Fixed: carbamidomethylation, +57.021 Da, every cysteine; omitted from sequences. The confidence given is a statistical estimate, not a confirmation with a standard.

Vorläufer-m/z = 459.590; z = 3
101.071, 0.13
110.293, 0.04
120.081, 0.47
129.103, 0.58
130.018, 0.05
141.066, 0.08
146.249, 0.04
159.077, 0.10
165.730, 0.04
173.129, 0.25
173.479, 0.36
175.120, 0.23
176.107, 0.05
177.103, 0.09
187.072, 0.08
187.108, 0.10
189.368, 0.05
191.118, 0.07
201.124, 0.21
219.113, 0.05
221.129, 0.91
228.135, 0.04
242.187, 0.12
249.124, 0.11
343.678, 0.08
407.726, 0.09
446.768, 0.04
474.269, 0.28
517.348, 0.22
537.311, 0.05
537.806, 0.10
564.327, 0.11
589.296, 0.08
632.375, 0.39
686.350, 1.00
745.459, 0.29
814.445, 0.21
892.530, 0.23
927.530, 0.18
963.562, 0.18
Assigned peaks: 101.071 is imm Q, 120.081 is imm F, 159.077 is a(2), 175.120 is y(1), 187.072 is b(2), 446.768 is y(7)++, 517.348 is y(4), 537.311 is y(9)-H2O++, 537.806 is y(9)-NH3++, 632.375 is y(5), 745.459 is y(6), 892.530 is y(7), 963.562 is y(8)
Shortlist:
#1 ADVQAFLDTIKR | high
Elemental formula: C61H101N17O19
Monoisotopic mass: 1375.7460 Da
Backbone bonds with an ion: 7 of 11
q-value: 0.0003
Neutral mass: 1375.748 Da
Stretches of unproven order: A1-D2, V3-Q4, T9-K11
Another precursor seems to contribute: TFSIIKPDAVER, charge 3, m/z 459.26; its peaks: 249.124 is b(2), 474.269 is y(4), 589.296 is y(5), 686.350 is y(6), 814.445 is y(7), 927.530 is y(8)

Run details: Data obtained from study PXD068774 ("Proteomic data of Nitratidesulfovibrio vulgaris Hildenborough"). Sample from Nitratidesulfovibrio vulgaris str. Hildenborough. Conditions of this sample: strain: Hildenborough DSM 644; material: whole cell pellet; treatment: no sulfamethoxazole; dose: 0 µM; medium: hydrogen, acetate, sulfate; time: day 31, late stationary phase; extract: tryptic digest of crude extract. Enzyme: trypsin. Data were collected with HCD fragmentation on Orbitrap Fusion.